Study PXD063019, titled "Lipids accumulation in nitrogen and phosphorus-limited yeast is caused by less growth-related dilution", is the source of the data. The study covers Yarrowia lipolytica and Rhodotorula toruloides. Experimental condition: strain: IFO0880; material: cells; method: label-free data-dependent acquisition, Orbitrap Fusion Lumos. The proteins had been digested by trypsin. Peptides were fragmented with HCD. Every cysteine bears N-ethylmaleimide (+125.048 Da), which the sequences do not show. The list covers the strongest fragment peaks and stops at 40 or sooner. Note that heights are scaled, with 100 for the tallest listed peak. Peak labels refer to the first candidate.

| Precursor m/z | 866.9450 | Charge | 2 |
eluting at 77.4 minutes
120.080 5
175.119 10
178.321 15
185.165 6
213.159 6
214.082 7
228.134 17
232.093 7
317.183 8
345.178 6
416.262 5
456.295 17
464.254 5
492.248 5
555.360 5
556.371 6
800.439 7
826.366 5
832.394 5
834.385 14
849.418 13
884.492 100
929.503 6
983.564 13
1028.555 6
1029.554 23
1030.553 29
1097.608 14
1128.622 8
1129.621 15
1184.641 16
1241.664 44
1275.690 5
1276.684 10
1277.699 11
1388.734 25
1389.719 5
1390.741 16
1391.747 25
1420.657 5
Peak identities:
175.119  y1 +R
416.262  y3 +LQ
884.492  y7
983.564  y8 +V
1097.608  y9 +N
1184.641  y10 +S
1241.664  y11 +G
1388.734  y12 +F
232.093  b3 +SSG
345.178  b4 +L
492.248  b5 +F
849.418  b9
214.082  b3-H2O
832.394  b9-NH3
317.183  a4
464.254  a5
120.080  Imm-F
Suggested sequence: SSGLFGSNVPEEILQR
Estimated probability: 0.99
Elemental formula: C75H121N21O26
Monoisotopic mass: 1731.8792 Da
Intensity explained: 53%
Bonds covered: 9 of 15
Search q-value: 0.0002
From protein: E3 ubiquitin-protein ligase listerin (FGENESH: predicted gene_7.520, A0A0K3CF04)
Location: 1058-1073
Protein's organism: Rhodotorula toruloides
Order taken from the database: S1-G3, P10-I13, L14-Q15